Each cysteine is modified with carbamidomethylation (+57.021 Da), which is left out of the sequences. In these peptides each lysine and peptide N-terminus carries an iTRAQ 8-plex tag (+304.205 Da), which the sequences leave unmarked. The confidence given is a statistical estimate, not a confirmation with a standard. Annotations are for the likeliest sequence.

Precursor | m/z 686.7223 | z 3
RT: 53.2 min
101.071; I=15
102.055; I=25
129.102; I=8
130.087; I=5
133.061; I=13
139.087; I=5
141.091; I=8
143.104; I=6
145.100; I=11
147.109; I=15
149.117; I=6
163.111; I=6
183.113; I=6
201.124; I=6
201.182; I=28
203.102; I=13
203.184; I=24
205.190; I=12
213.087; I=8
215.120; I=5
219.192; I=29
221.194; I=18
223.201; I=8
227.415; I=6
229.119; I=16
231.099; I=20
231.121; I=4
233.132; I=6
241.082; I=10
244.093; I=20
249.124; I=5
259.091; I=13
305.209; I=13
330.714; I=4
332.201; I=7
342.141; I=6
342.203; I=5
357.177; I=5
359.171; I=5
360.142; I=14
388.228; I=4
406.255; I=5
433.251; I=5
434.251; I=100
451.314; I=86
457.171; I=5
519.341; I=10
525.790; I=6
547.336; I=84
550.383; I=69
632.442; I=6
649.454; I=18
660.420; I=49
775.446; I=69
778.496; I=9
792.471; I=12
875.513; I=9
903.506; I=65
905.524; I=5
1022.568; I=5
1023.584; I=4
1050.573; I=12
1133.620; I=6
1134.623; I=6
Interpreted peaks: 434.251: b1 | 451.314: y1 | 547.336: b2 | 775.446: b4 | 550.383: y2 | 903.506: b5 | 660.420: b3 | 102.055: E immonium | 231.099: internal-TE | 244.093: internal-DQ | 649.454: y3 | 229.119: internal-LD | 101.071: Q immonium | 203.102: internal-TE-CO | 305.209: tag ion | 259.091: internal-EE | 1050.573: b6 | 519.341: a2 | 241.082: internal-EE-H2O | 778.496: y4 | 875.513: a5 | 213.087: internal-TE-H2O | 201.124: internal-LD-CO | 1134.623: b7-H2O 13C | 1133.620: b7-H2O | 406.255: a1 | 357.177: internal-LDQ | 249.124: internal-FT | 342.203: internal-ILD
Candidate: EILDQFTEEVVK
Estimated confidence: very high, 99%
Chemical formula: C79[13C]14H152N20[15N]2O29; Monoisotopic mass: 2057.1506 Da; Intensity explained: 71%; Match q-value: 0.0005; Precursor neutral mass: 2057.145 Da; Order not fixed by the main ion series: T7-E8

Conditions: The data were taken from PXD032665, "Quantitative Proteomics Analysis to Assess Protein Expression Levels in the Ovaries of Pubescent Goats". Source species: Capra hircus. Experimental condition: strain: Anhui white goat; material: ovary; itraq mix: prepubertal and pubertal ovaries. Protease: trypsin. Instrument = Q Exactive HF.